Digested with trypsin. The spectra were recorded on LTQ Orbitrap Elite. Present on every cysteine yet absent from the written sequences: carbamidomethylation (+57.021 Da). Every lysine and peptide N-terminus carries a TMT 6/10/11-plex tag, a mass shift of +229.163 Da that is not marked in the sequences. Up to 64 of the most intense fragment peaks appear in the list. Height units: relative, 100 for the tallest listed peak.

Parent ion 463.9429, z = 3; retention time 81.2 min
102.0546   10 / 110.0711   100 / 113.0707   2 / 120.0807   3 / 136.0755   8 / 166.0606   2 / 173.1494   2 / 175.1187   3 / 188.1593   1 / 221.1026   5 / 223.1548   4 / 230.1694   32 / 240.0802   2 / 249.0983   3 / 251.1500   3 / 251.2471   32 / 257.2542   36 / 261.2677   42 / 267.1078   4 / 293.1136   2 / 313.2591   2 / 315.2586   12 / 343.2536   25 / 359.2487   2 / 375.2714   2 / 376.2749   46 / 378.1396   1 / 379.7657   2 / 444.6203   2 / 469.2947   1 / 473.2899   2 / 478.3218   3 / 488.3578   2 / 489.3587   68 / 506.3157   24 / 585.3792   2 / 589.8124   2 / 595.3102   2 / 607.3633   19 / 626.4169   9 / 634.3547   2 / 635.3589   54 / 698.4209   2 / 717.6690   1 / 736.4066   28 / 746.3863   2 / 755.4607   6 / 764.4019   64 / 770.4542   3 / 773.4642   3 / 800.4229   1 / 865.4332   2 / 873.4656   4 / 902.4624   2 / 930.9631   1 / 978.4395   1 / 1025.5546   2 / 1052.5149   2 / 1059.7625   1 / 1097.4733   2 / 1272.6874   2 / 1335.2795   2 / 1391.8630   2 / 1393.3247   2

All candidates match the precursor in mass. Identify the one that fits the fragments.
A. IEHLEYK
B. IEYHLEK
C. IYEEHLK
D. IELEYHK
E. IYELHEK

C (IYEEHLK). Matched b and y ions by option: 2 for A, 4 for B, 8 for C, 3 for D and 5 for E.

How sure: 0.99
Explained peaks:
102.0546: imm. E
110.0711: imm. H
136.0755: imm. Y
223.1548: int. HL-28
230.1694: cleaved tag
249.0983: int. EH-18
251.1500: int. HL
267.1078: int. EH
293.1136: int. YE
315.2586: a1
343.2536: b1
359.2487: y1-17
376.2749: y1
478.3218: a2
489.3587: y2
506.3157: b2
607.3633: a3
626.4169: y3
635.3589: b3
736.4066: a4
746.3863: b4-18
755.4607: y4
764.4019: b4